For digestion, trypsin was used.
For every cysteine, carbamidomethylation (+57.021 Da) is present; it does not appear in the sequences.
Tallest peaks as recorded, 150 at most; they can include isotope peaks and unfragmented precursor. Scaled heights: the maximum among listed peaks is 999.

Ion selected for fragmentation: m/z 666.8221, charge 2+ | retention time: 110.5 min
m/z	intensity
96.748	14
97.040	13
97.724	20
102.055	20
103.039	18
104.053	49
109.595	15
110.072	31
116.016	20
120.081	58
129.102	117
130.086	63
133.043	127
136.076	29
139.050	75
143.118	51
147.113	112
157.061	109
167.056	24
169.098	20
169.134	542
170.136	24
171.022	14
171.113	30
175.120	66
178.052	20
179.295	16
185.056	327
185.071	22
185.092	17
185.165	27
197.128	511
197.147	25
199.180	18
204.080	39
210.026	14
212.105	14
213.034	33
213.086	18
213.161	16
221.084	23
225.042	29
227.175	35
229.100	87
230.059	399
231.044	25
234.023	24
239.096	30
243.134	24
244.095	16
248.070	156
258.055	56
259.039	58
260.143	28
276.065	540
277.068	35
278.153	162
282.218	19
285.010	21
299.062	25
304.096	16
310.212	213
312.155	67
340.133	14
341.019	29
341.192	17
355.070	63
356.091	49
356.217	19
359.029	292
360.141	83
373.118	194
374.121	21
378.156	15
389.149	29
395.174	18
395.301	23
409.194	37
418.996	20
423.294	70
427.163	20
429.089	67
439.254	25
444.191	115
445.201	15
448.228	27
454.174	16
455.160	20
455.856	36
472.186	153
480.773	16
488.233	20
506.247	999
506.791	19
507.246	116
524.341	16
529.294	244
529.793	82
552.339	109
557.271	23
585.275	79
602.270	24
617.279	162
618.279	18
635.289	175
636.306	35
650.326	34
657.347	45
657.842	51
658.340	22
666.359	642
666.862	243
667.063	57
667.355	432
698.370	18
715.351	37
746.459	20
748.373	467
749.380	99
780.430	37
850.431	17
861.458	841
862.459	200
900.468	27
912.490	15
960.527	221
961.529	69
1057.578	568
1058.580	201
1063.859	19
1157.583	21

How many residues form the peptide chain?
Residues: 11.

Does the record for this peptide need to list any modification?
Negative.

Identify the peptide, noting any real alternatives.
CDPVILEPMMK
Reliability: almost certain
Runners-up: none found

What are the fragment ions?
506.247 [y4] | 861.458 [y7] | 1057.578 [y9] | 169.134 [int(PV-CO)] | 276.065 [b2] | 197.128 [int(PV)] | 748.373 [y6] | 529.294 [y9(2+)] | 960.527 [y8] | 310.212 [int(PVI)] | 1058.580 [y9 iso1] | 862.459 [y7 iso1] | 373.118 [b3] | 635.289 [y5] | 617.279 [y5-H2O] | 278.153 [y2] | 248.070 [a2] | 472.186 [b4] | 133.043 [a1] | 129.102 [y1-H2O] | 507.246 [y4 iso1] | 444.191 [a4] | 147.113 [y1] | 552.339 [int(PVILE)] | 749.380 [y6 iso1] | 229.100 [int(PM)] | 360.141 [int(PMM)] | 529.793 [y9(2+) iso1] | 585.275 [b5] | 423.294 [int(PVIL)] | 961.529 [y8 iso1] | 312.155 [int(DPV)] | 130.086 [y1-NH3] | 258.055 [b2-H2O] | 104.053 [M immonium] | 409.194 [y3] | 277.068 [b2 iso1] | 227.175 [int(IL)] | 260.143 [y2-H2O] | 185.165 [int(VI-CO)] | 243.134 [int(LE)] | 170.136 [int(PV-CO) iso1] | 557.271 [a5] | 374.121 [b3 iso1] | 488.233 [y4-H2O] | 102.055 [E immonium] | 356.217 [int(ILE)] | 618.279 [y5-H2O iso1] | 213.086 [int(DP)] | 199.180 [int(IL-CO)] | 185.092 [int(DP-CO)] | 454.174 [b4-H2O] | 213.161 [int(VI)]

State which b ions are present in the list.
b2, b3, b4 and b5.

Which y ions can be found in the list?
y1, y2, y3, y4, y5, y6, y7, y8 and y9.

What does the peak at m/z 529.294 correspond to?
Assignment for m/z 529.294: y9(2+), i.e. the last 9 residues (PVILEPMMK), charge 2+.